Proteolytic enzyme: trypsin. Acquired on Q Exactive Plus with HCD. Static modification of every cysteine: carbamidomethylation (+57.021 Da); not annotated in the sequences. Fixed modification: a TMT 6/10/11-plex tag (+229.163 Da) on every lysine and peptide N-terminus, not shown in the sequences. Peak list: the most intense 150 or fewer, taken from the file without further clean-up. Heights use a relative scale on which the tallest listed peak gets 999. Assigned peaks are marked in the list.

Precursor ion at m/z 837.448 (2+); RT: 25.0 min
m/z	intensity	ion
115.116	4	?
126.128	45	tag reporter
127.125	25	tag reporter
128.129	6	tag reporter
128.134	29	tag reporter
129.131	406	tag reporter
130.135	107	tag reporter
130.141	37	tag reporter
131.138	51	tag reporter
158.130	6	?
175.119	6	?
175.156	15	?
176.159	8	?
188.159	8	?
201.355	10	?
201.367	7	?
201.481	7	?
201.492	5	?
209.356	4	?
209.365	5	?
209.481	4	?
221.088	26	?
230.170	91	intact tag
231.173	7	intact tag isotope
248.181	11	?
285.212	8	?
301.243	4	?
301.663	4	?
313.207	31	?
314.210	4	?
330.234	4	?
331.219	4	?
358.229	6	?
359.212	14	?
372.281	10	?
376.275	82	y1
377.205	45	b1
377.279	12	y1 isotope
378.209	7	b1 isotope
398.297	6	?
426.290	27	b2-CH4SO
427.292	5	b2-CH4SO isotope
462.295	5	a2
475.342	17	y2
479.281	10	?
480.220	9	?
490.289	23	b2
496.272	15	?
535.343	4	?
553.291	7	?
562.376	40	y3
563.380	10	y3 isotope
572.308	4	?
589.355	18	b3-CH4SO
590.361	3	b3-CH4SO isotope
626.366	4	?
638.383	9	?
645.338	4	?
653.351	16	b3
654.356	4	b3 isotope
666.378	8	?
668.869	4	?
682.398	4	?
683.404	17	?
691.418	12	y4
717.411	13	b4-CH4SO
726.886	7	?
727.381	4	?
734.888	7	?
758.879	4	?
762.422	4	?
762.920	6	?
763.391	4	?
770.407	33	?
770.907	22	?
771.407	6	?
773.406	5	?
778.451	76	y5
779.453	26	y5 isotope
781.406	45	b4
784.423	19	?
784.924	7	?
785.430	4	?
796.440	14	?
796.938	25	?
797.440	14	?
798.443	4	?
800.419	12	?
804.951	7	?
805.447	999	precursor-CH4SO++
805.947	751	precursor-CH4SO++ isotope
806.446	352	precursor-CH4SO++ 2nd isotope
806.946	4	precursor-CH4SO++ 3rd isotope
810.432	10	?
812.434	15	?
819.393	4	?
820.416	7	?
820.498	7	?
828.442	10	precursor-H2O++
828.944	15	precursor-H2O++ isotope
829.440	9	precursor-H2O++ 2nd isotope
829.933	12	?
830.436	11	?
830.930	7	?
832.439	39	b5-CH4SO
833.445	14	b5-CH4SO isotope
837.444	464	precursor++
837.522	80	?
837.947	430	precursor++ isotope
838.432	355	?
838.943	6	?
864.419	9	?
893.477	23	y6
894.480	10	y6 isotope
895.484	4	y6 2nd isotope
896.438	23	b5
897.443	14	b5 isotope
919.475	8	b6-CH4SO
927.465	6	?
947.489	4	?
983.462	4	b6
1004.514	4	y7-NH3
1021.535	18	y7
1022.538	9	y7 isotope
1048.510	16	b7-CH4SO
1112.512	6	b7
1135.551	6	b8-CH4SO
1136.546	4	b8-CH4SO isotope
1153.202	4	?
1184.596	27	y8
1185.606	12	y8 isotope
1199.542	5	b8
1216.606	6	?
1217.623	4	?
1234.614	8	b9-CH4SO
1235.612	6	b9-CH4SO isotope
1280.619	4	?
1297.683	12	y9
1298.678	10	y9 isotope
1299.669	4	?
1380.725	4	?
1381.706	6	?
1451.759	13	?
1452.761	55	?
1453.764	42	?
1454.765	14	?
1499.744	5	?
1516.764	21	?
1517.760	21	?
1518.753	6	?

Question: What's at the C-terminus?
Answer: That is lysine (K).

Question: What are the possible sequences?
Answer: M[+15.9949]LYQDSESVK
Confidence: 0.99

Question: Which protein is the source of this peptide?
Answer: HAMP domain-containing protein (E8L03_12590, A0ABX6NGG2), residues 64 to 73; number of other genes with the same peptide: 1.

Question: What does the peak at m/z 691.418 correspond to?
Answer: mz=691.418; ion=y4; description=the last 4 residues (ESVK), charge 1+

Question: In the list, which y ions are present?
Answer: y1, y2, y3, y4, y5, y6, y7, y8 and y9.